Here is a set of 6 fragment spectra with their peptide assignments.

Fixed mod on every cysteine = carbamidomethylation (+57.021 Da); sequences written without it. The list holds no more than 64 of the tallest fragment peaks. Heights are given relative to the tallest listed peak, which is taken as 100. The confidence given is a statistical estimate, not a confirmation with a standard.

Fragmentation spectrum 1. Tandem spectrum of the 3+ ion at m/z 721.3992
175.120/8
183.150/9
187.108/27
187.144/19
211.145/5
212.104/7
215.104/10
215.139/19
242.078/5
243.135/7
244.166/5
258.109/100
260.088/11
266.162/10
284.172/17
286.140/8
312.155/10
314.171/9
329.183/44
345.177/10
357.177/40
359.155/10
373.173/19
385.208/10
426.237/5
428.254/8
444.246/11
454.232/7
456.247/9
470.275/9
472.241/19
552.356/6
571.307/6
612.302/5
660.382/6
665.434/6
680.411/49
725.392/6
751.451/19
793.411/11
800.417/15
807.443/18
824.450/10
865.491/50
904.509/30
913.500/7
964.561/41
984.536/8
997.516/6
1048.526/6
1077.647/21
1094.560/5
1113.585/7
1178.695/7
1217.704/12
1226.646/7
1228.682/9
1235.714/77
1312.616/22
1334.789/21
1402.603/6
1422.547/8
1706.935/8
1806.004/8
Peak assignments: {"y2 +HK": 284.172, "y4 +SV": 470.275, "y6 +PL": 680.411, "y7 +A": 751.451, "y8 +N": 865.491, "y9 +V": 964.561, "y10 +L": 1077.647, "y11 +T": 1178.695, "y12 +G": 1235.714, "y13 +V": 1334.789, "y17": 1706.935, "y18 +V": 1806.004, "b3 +AAD": 258.109, "b4 +V": 357.177, "b5 +V": 456.247, "y2-H2O": 266.162, "y12-H2O": 1217.704, "a4": 329.183, "a5": 428.254, "internal PL-CO": 183.150, "internal SV": 187.108, "internal TL-CO": 187.144, "internal PL": 211.145, "internal DV": 215.104, "internal TL": 215.139, "internal GSD-H2O": 242.078, "internal GSD": 260.088, "internal ADV": 286.140, "internal DVV": 314.171, "internal VGSD": 359.155, "internal GSDL": 373.173, "internal ADVV": 385.208}
Candidate: AADVVGSDLVGTLVNAPLSVHK [near certain, 99%]
Calculated mass: 2161.1743 Da | Organism: Sordaria macrospora | Stretches of unproven order: A1-D3, G6-L9, P17-L18, S19-V20, H21-K22

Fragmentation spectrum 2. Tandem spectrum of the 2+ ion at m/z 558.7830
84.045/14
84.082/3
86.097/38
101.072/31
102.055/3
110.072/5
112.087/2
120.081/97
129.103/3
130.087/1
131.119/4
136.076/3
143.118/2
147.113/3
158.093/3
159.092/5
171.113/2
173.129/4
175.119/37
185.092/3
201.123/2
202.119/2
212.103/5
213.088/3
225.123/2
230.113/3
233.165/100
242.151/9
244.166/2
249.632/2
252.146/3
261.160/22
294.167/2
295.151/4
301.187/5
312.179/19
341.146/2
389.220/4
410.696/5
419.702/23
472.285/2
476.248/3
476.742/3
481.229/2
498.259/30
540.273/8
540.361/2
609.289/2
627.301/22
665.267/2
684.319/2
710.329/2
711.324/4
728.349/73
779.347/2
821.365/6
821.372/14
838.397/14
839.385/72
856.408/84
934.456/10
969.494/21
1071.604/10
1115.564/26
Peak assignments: {"y1 +R": 175.119, "y2 +H": 312.179, "y3 +W": 498.259, "y4 +E": 627.301, "y5 +T": 728.349, "y6 +Q": 856.408, "y7 +L": 969.494, "b2 +FL": 261.160, "b3 +Q": 389.220, "y1-NH3": 158.093, "y2-H2O": 294.167, "y2-NH3": 295.151, "y3-NH3": 481.229, "y4-H2O": 609.289, "y5-NH3": 711.324, "y6-H2O": 838.397, "y6-NH3": 839.385, "y6-H2O++": 419.702, "y7-H2O++": 476.248, "y7-NH3++": 476.742, "a2": 233.165, "internal QT-CO": 202.119, "internal QT-H2O": 212.103, "internal QT": 230.113, "internal LQ": 242.151, "imm E-H2O": 84.045, "imm L/I": 86.097, "imm Q": 101.072, "imm E": 102.055, "imm H": 110.072, "imm R-NH3": 112.087, "imm F": 120.081, "imm W": 159.092}
Candidate: FLQTEWHR [near certain, 99%]
Calculated mass: 1115.5512 Da | Organism: Sordaria macrospora | Stretches of unproven order: none

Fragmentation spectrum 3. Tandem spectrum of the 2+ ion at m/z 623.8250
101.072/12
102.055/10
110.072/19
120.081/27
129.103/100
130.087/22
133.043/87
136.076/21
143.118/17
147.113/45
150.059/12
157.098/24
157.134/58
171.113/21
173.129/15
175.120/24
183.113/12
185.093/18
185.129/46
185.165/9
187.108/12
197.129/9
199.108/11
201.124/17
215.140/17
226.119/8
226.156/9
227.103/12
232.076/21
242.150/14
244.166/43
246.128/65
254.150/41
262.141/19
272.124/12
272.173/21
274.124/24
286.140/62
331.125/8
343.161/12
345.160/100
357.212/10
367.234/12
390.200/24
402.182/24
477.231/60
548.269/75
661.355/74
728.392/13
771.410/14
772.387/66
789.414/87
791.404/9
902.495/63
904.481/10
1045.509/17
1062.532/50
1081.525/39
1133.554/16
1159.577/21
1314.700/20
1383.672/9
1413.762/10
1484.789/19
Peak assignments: {"y1 +K": 147.113, "y2 +D": 262.141, "y4 +GA": 390.200, "y5 +S": 477.231, "y6 +A": 548.269, "y7 +L": 661.355, "y8 +Q": 789.414, "y9 +I": 902.495, "y10 +C": 1062.532, "y11 +A": 1133.554, "b2 +LA": 185.129, "b3 +C": 345.160, "y1-H2O": 129.103, "y1-NH3": 130.087, "y8-H2O": 771.410, "y8-NH3": 772.387, "y10-NH3": 1045.509, "a2": 157.134, "internal AC": 232.076, "internal IQ": 242.150, "internal CI-CO": 246.128, "internal CI": 274.124, "internal SGAD": 331.125, "internal CIQ": 402.182, "imm Q": 101.072, "imm C(cam)": 133.043}
Candidate: LACIQLASGADK [near certain, 99%]
Calculated mass: 1245.6387 Da | Organism: Sordaria macrospora | Stretches of unproven order: G9-A10

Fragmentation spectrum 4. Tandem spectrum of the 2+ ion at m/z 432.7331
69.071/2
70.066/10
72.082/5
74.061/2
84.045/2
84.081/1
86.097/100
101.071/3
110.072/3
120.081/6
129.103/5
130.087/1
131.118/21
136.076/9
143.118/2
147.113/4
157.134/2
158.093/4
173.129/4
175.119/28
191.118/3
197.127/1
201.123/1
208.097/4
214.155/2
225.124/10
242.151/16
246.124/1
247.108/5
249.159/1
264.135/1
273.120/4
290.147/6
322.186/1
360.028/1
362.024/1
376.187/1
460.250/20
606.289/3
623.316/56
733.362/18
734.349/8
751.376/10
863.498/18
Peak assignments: {"y1 +R": 175.119, "y2 +D": 290.147, "y4 +GI": 460.250, "y5 +Y": 623.316, "y6 +Q": 751.376, "y6++": 376.187, "b2 +IQ": 242.151, "y1-NH3": 158.093, "y2-NH3": 273.120, "y5-NH3": 606.289, "y6-H2O": 733.362, "y6-NH3": 734.349, "b2-NH3": 225.124, "a2": 214.155, "imm Q-NH3": 84.045, "imm L/I": 86.097, "imm Q": 101.071, "imm Y": 136.076}
Candidate: IQYGIDR [near certain, 99%]
Calculated mass: 863.4501 Da | Organism: Sordaria macrospora | Stretches of unproven order: G4-I5

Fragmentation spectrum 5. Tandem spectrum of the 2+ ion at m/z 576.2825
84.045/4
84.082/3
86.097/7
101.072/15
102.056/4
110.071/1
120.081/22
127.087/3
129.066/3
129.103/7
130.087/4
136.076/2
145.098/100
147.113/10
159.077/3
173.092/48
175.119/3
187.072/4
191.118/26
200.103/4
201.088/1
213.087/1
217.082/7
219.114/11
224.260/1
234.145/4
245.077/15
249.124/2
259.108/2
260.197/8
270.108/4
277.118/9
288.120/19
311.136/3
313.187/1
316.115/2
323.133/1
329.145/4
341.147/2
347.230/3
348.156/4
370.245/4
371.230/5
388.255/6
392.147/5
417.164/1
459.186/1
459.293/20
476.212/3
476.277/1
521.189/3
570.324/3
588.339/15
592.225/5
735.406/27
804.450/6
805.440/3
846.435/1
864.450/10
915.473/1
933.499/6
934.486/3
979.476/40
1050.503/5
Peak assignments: {"y1 +K": 147.113, "y2 +L": 260.197, "y3 +Q": 388.255, "y4 +A": 459.293, "y5 +E": 588.339, "y6 +F": 735.406, "y7 +E": 864.450, "y8 +D": 979.476, "y9 +A": 1050.503, "b2 +TA": 173.092, "b3 +D": 288.120, "b4 +E": 417.164, "y1-H2O": 129.103, "y1-NH3": 130.087, "y3-H2O": 370.245, "y3-NH3": 371.230, "y5-H2O": 570.324, "y7-H2O": 846.435, "b3-H2O": 270.108, "a2": 145.098, "internal AD-CO": 159.077, "internal AD": 187.072, "internal AQ": 200.103, "internal EA": 201.088, "internal DE-CO": 217.082, "internal DE": 245.077, "internal EF-CO": 249.124, "internal EF-H2O": 259.108, "internal EF": 277.118, "internal EAQ-H2O": 311.136, "internal AQL": 313.187, "internal ADE": 316.115, "internal EAQ": 329.145, "internal FEA": 348.156, "internal DEF": 392.147, "internal FEAQ": 476.212, "internal DEFE": 521.189, "imm E-H2O": 84.045, "imm K-NH3": 84.082, "imm L/I": 86.097, "imm Q": 101.072, "imm E": 102.056, "imm F": 120.081}
Candidate: TADEFEAQLK [near certain, 99%]
Calculated mass: 1150.5506 Da | Organism: Sordaria macrospora | Stretches of unproven order: none

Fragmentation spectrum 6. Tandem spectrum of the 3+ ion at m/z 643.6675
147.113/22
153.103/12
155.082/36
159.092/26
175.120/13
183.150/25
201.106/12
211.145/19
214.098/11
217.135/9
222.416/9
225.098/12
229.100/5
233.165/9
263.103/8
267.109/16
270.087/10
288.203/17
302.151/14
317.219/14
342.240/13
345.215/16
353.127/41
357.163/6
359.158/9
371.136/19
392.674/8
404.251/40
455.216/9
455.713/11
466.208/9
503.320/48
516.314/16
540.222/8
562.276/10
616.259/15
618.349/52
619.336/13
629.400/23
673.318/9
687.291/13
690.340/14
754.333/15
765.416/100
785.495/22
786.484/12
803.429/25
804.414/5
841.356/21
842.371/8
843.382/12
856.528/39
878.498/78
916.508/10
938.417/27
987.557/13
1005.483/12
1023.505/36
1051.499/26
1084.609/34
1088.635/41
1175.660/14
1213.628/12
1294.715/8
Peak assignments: {"y1 +K": 147.113, "y3 +GI": 317.219, "y4 +S": 404.251, "y5 +V": 503.320, "y6 +D": 618.349, "y7 +F": 765.416, "y8 +L": 878.498, "y10 +PI": 1088.635, "y11 +S": 1175.660, "b2 +GP": 155.082, "b3 +F": 302.151, "b6 +WEH": 754.333, "b7 +S": 841.356, "b8 +P": 938.417, "b9 +I": 1051.499, "y12-H2O": 1294.715, "a9": 1023.505, "internal PI-CO": 183.150, "internal PI": 211.145, "internal HS": 225.098, "internal FD": 263.103, "internal EH": 267.109, "internal DVSG": 359.158, "internal WEHS": 540.222, "imm W": 159.092}
Candidate: GPFWEHSPILFDVSGIK [near certain, 99%]
Calculated mass: 1927.9832 Da | Organism: Sordaria macrospora | Stretches of unproven order: G1-P2, W4-H6, G15-I16

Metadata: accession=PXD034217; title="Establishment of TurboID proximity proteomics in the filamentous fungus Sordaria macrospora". The sample analysed here came from Sordaria macrospora. Proteins were digested with trypsin. Note that the instrument was Q Exactive HF. Processing: isotope clusters collapsed and converted to charge 1; other peaks left as measured.